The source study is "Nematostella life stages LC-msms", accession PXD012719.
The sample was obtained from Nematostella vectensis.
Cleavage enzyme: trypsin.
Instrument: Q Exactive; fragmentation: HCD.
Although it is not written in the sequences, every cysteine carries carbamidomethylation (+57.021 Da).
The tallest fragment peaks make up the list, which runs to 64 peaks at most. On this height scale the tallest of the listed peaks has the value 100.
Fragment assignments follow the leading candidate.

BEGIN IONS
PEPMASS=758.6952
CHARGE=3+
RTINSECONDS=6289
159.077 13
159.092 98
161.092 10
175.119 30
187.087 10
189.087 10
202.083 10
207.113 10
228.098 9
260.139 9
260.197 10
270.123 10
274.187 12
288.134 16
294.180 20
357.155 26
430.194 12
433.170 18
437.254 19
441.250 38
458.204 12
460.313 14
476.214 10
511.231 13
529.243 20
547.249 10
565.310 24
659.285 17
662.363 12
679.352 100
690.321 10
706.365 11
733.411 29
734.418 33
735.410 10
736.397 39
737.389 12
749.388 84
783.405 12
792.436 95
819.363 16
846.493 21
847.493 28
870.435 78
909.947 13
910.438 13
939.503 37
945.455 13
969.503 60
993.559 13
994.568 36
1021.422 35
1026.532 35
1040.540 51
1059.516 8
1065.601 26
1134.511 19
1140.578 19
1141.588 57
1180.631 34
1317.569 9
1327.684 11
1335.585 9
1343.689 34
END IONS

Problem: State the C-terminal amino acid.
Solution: It is arginine (R).

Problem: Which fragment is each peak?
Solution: 159.077 b2, 175.119 y1, 228.098 b3-H2O, 274.187 y2, 430.194 int. SDIN, 437.254 y3, 565.310 y4, 659.285 b13-H2O 2+, 679.352 y5, 792.436 y6, 819.363 b8, 939.503 y7, 1021.422 b10, 1026.532 y8, 1134.511 b11, 1140.578 y9, 1317.569 b13-H2O, 1335.585 b13

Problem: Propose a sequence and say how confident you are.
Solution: ASSYSSHVSDINSFLNQYVR
Posterior probability: 0.99
Could also be: none close

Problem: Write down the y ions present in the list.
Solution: y1, y2, y3, y4, y5, y6, y7, y8 and y9.

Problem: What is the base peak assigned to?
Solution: m/z 679.352 corresponds to y5, i.e. the last 5 residues (NQYVR), charge 1+.

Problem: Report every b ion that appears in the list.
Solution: b2, b8, b10, b11 and b13.